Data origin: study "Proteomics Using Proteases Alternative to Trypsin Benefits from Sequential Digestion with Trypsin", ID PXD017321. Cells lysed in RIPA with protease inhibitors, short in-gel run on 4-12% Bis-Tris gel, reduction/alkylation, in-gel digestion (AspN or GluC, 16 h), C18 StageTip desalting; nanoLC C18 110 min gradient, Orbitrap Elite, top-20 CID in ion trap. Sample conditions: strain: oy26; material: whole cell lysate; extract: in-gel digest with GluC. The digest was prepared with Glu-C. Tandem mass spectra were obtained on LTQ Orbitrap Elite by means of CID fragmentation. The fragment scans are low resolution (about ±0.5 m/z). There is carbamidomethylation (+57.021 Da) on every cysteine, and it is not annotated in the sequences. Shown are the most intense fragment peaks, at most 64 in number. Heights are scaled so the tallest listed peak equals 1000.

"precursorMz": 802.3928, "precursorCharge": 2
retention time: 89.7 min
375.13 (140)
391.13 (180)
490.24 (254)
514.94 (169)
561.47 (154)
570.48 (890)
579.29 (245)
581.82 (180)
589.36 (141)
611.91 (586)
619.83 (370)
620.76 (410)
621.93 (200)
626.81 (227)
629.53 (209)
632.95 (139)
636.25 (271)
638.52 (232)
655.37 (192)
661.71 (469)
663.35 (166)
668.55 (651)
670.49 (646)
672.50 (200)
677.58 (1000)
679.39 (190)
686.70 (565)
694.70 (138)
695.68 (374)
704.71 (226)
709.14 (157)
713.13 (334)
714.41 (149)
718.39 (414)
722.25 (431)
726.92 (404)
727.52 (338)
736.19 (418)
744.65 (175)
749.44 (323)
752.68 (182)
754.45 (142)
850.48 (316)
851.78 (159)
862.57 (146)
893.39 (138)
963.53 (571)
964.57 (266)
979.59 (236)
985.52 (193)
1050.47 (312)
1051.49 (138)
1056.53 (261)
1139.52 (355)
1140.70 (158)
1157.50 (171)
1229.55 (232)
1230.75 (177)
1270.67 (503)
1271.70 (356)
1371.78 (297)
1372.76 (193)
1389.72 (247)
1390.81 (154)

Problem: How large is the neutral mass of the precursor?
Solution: Result 1602.771 Da; calc: (m/z − 1.00728) × 2.

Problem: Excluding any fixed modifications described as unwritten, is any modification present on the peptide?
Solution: No, none.

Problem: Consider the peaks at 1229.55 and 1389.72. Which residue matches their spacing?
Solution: With a residue mass of 160.03, cysteine (C) with carbamidomethylation matches the gap of 160.17.

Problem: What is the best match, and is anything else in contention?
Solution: TICPHIQLSGYTVD
Confidence: 99%

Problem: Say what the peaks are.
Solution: 754.45 [y7]; 1229.55 [y11]; 1389.72 [y12]; 695.68 [y12++]; 375.13 [b3]; 722.25 [b6]; 850.48 [b7]; 963.53 [b8]; 1050.47 [b9]; 1270.67 [b11]; 1371.78 [b12]; 736.19 [b13++]; 964.57 [b8 M+1]; 1051.49 [b9 M+1]; 1230.75 [y11 M+1]; 1271.70 [b11 M+1]; 1372.76 [b12 M+1]; 1390.81 [y12 M+1]

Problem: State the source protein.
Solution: Alcohol dehydrogenase (adh1, P00332), residues 112 to 125.